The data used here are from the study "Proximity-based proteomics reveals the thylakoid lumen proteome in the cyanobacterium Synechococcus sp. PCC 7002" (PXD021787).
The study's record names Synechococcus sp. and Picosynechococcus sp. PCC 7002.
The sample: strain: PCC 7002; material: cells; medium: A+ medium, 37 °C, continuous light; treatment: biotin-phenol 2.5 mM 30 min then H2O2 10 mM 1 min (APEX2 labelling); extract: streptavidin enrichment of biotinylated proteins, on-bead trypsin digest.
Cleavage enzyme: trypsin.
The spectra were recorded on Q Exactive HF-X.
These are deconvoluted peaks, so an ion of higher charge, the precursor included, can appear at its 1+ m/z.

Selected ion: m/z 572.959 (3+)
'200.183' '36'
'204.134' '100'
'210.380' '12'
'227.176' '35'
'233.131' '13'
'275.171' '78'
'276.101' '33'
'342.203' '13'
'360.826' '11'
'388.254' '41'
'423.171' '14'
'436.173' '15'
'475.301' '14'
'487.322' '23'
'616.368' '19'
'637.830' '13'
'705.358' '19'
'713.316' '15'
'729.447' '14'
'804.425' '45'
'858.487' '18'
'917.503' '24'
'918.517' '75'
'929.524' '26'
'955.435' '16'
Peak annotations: y2 204.134 | y3 275.171 | y4 388.254 | y5 487.322 | y6 616.368 | y7 729.447 | y8 858.487 | y9 929.524 | b2 276.101 | b3 423.171 | int(IEV) 342.203
Possible sequences:
  M(ox)QFIDHAEIEVIAGK (confidence 99%)
Elemental formula: C76H121N19O24S
Protein: GTPase Obg (obg, B1XN32)
Neutral mass: 1715.855 Da